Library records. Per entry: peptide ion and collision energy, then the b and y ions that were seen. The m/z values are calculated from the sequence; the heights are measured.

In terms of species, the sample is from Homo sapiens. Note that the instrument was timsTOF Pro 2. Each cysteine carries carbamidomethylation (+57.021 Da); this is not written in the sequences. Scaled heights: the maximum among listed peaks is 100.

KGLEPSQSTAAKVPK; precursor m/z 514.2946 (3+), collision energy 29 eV
244.166 (39) "y2"
307.205 (46) "y6^2"
343.234 (38) "y3"
357.729 (59) "y7^2"
370.701 (49) "b7^2"
401.245 (37) "y8^2"
414.217 (41) "b8^2"
428.250 (100) "b4"
471.329 (32) "y4"
508.790 (48) "y10^2"
525.303 (13) "b5"
535.777 (52) "b11^2"
542.366 (57) "y5"
557.317 (73) "y11^2"
599.825 (40) "b12^2"
612.335 (86) "b6"
613.403 (52) "y6"
621.838 (23) "y12^2"
649.359 (90) "b13^2"
678.380 (53) "y13^2"
697.886 (52) "b14^2"
706.891 (36) "y14^2"
714.451 (35) "y7"
740.394 (29) "b7"
801.483 (79) "y8"
827.426 (46) "b8"
928.473 (34) "b9"
929.541 (32) "y9"
999.511 (34) "b10"
1016.573 (19) "y10"
1070.548 (9) "b11"
1113.626 (52) "y11"
1198.643 (23) "b12"

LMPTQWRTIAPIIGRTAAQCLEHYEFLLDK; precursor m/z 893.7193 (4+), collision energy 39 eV
245.132 (100) "b2"
262.140 (56) "y2"
342.185 (66) "b3"
375.224 (18) "y3"
464.245 (63) "y7^2"
488.308 (39) "y4"
564.305 (81) "b9^2"
597.295 (81) "y9^2"
599.824 (57) "b10^2"
635.376 (63) "y5"
833.401 (82) "y13^2"
918.519 (74) "b16^2"
927.482 (7) "y7"
1064.541 (48) "y8"
1082.546 (56) "y18^2"
1127.603 (16) "b9"
1133.601 (49) "b20^2"
1139.089 (59) "y19^2"
1187.615 (69) "y20^2"
1193.584 (29) "y9"
1223.133 (41) "y21^2"
1254.664 (46) "b22^2"

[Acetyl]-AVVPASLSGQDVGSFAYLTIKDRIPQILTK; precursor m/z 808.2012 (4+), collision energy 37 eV
213.123 (66) "b2"
312.192 (96) "b3"
480.282 (50) "b5"
567.314 (88) "b6"
662.919 (47) "y11^2"
713.443 (77) "y12^2"
767.430 (34) "b8"
769.985 (95) "y13^2"
851.517 (84) "y14^2"
887.035 (76) "y15^2"
1004.086 (36) "y17^2"
1032.596 (72) "y18^2"
1082.130 (82) "y19^2"
1139.644 (76) "y20^2"
1211.747 (14) "y10"
1232.184 (58) "y22^2"
1275.700 (100) "y23^2"
1375.758 (64) "y25^2"

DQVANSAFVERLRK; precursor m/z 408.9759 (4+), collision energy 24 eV
244.093 (62) "b2"
343.161 (29) "b3"
351.224 (38) "y5^2"
400.759 (84) "y6^2"
414.198 (26) "b4"
474.293 (100) "y7^2"
509.811 (53) "y8^2"
553.327 (36) "y9^2"
610.349 (20) "y10^2"
615.273 (33) "b6"
645.867 (31) "y11^2"
686.310 (16) "b7"

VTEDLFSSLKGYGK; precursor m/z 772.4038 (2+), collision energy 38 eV
330.166 (42) "b3"
367.198 (34) "y3"
424.219 (37) "y4"
445.193 (50) "b4"
552.314 (26) "y5"
558.277 (45) "b5"
665.398 (100) "y6"
705.345 (36) "b6"
752.430 (5) "y7"
792.377 (32) "b7"
839.462 (60) "y8"
986.531 (24) "y9"
1099.615 (7) "y10"
1177.610 (30) "b11"
1214.642 (58) "y11"
1340.673 (50) "b12"
1343.684 (41) "y12"
1444.732 (16) "y13"

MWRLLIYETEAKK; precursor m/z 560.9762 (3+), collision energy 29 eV
288.671 (28) "y5^2"
318.127 (19) "b2"
346.245 (34) "y3"
350.702 (30) "b5^2"
434.724 (54) "y7^2"
474.228 (19) "b3"
475.287 (25) "y4"
488.775 (35) "b7^2"
491.266 (25) "y8^2"
576.335 (22) "y5"
587.312 (13) "b4"
682.401 (27) "y11^2"
700.396 (47) "b5"
705.378 (100) "y6"
775.440 (63) "y12^2"
813.480 (58) "b6"
868.441 (90) "y7"
976.544 (19) "b7"
981.525 (19) "y8"
1105.586 (23) "b8"
1406.714 (20) "b11"

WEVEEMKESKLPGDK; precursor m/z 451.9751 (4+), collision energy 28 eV
262.140 (91) "y2"
319.161 (79) "y3"
416.214 (100) "y4"
529.298 (61) "y5"
657.393 (44) "y6"
744.425 (80) "y7"
745.382 (50) "y13^2"
873.468 (39) "y8"
1132.603 (31) "y10"

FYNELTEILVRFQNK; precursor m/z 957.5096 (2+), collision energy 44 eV
261.156 (58) "y2"
389.214 (27) "y3"
425.182 (38) "b3"
536.283 (41) "y4"
554.225 (67) "b4"
667.309 (100) "b5"
692.384 (82) "y5"
768.356 (38) "b6"
791.452 (45) "y6"
897.399 (16) "b7"
904.536 (30) "y7"
1010.483 (30) "b8"
1017.620 (24) "y8"
1123.567 (37) "b9"
1146.663 (27) "y9"
1247.711 (34) "y10"
1360.795 (28) "y11"
1378.737 (16) "b11"
1489.837 (16) "y12"
1525.805 (28) "b12"
1603.880 (17) "y13"
1653.864 (16) "b13"

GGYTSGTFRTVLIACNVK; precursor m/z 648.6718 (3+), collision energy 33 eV
278.114 (30) "b3"
352.692 (29) "y6^2"
360.224 (20) "y3"
379.161 (20) "b4"
409.234 (17) "y7^2"
464.220 (34) "b9^2"
466.193 (14) "b5"
520.255 (24) "y4"
564.278 (27) "b11^2"
591.292 (52) "y5"
620.820 (30) "b12^2"
660.876 (18) "y11^2"
677.362 (27) "b13^2"
704.376 (14) "y6"
711.400 (23) "y12^2"
739.911 (44) "y13^2"
783.427 (100) "y14^2"
817.460 (33) "y7"
833.951 (30) "y15^2"
915.483 (24) "y16^2"
916.528 (8) "y8"
1017.576 (7) "y9"
1028.480 (9) "b10"

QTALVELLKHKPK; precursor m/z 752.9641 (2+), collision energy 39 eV
244.166 (100) "y2"
372.261 (93) "y3"
509.319 (66) "y4"
513.303 (62) "b5"
637.414 (51) "y5"
642.346 (33) "b6"
750.498 (42) "y6"
755.430 (62) "b7"
863.583 (54) "y7"
992.625 (49) "y8"
996.609 (30) "b9"
1091.693 (28) "y9"
1204.778 (34) "y10"
1261.763 (22) "b11"
1275.815 (42) "y11"